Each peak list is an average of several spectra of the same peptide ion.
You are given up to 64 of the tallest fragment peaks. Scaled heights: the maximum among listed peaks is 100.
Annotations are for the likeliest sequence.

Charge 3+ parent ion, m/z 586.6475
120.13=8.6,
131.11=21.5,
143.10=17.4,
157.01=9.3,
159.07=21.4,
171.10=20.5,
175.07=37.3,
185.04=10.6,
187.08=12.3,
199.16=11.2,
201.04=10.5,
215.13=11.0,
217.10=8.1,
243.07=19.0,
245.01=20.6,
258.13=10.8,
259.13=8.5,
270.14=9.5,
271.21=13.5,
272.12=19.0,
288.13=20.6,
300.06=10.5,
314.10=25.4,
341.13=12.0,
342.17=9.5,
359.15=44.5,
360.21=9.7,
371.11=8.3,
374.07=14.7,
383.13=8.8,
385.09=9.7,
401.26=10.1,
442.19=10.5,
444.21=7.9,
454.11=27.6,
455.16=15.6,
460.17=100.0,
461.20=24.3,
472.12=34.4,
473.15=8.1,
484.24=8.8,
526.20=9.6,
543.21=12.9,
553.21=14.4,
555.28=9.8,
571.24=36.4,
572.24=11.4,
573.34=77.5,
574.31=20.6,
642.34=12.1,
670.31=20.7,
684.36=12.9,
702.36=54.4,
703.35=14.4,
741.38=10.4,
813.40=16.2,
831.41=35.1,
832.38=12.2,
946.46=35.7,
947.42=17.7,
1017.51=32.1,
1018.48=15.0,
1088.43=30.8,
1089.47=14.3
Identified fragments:
a2	131.11
y1-18	157.01
b2	159.07
y1	175.07
y2-18	270.14
b3	272.12
y2	288.13
y3-18	341.13
y3	359.15
y3 isotope	360.21
b8(2+)	371.11
b4-18	383.13
b4	401.26
y4-18	442.19
a5	444.21
y4	460.17
y4 isotope	461.20
b5	472.12
b5 isotope	473.15
b6-18	553.21
y5-18	555.28
b6	571.24
b6 isotope	572.24
y5	573.34
y5 isotope	574.31
a7	642.34
b7	670.31
y6-18	684.36
y6	702.36
y6 isotope	703.35
b8	741.38
y7-18	813.40
y7	831.41
y7 isotope	832.38
y8	946.46
y8 isotope	947.42
y9	1017.51
y9 isotope	1018.48
y10	1088.43
y10 isotope	1089.47
Peptide: SALEAVVAADEELTALR
Assignment confidence: almost certain
Modified residues: none; Monoisotopic mass: 1756.9207 Da; Explained intensity: 74%; Residues the ladder does not order: S1-A2

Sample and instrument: Organism(s): Zea mays. Spectra were acquired by HCD fragmentation. The fragment scans are low resolution (about ±0.5 m/z).